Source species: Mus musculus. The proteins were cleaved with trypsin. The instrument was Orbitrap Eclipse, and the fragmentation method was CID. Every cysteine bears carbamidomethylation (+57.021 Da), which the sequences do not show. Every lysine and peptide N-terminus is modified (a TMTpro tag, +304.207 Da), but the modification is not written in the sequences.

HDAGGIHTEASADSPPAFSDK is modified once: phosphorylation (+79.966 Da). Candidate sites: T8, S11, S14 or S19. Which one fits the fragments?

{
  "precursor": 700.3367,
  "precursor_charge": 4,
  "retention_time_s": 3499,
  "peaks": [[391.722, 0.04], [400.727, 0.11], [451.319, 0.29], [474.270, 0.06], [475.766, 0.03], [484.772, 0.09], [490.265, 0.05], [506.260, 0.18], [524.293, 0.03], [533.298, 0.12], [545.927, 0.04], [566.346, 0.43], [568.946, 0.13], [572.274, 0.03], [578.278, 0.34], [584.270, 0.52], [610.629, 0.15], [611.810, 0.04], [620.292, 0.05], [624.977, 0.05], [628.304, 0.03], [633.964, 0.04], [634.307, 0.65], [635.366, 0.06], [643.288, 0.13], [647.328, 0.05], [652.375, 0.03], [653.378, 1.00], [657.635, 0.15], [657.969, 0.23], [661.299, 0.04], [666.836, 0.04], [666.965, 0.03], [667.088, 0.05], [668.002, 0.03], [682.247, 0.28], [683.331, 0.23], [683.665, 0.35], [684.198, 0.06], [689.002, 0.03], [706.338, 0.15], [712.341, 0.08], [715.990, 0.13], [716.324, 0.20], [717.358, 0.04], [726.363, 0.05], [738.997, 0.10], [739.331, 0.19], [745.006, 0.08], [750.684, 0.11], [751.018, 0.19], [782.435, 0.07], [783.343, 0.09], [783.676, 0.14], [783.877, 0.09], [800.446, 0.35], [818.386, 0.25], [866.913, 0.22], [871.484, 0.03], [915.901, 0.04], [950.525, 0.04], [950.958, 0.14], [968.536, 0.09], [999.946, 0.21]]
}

Site assignment: S14 (HDAGGIHTEASADS(+79.97)PPAFSDK). b12(2+) at 726.363 and b13(2+) at 783.877 can be explained by S14 but not by S11. Compatible with y3 at 653.378, y4 at 800.446 and b17(2+) at 999.946: S14. Not compatible: S19. A modification at S14 accounts for b10(2+) at 647.328, b12(2+) at 726.363 and b13(2+) at 783.877, whereas one at T8 does not.

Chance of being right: 0.98
Fragment assignments: y4-18(2+) at 391.722, y4(2+) at 400.727, y1 at 451.319, y6-18(2+) at 475.766, y6(2+) at 484.772, y7-18(2+) at 524.293, y7(2+) at 533.298, y2 at 566.346, b9(2+) at 611.810, y3-18 at 635.366, b16(3+) at 643.288, b10(2+) at 647.328, y3 at 653.378, b17(3+) at 666.965, b18(3+) at 715.990, b18(3+) M+1 at 716.324, b12-18(2+) at 717.358, b12(2+) at 726.363, b19(3+) at 745.006, y4-18 at 782.435, b20(3+) at 783.343, b20(3+) M+1 at 783.676, b13(2+) at 783.877, y4 at 800.446, b14-98(2+) at 818.386, b15-98(2+) at 866.913, y5 at 871.484, b15(2+) at 915.901, y6-18 at 950.525, b17-98(2+) at 950.958, y6 at 968.536, b17(2+) at 999.946